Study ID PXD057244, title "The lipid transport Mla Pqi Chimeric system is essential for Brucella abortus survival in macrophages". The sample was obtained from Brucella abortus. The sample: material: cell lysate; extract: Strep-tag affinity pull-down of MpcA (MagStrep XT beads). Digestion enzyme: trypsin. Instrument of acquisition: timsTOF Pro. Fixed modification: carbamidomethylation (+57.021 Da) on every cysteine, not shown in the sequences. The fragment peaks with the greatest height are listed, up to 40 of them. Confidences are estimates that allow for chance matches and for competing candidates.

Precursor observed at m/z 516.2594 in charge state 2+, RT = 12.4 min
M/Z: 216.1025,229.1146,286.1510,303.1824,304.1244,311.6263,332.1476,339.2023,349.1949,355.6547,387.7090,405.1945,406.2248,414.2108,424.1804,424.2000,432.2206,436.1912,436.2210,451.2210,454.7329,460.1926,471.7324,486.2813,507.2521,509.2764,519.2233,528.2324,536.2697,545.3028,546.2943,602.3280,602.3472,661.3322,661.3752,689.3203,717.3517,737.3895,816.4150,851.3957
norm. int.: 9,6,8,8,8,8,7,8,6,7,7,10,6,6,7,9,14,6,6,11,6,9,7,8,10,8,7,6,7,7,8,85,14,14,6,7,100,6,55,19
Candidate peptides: {"SQVN[+0.9840]GIEQR": 0.99}
Molecular formula: C41H70N14O17; Theoretical neutral mass: 1030.5043 Da; Error: -0.1 ppm; Share of listed intensity explained: 54%; Cleavages seen: 6 of 8; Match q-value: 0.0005; Protein: Hypothetical membrane protein (BruAb1_1285, F8WJS4); Precursor neutral mass: 1030.504 Da
Marked peaks:
y2: 303.1824
y3: 432.2206
y4: 545.3028
y5: 602.3280
y6: 717.3517
y7: 816.4150
y2-NH3: 286.1510
y3-H2O: 414.2108
p-H2O++: 507.2521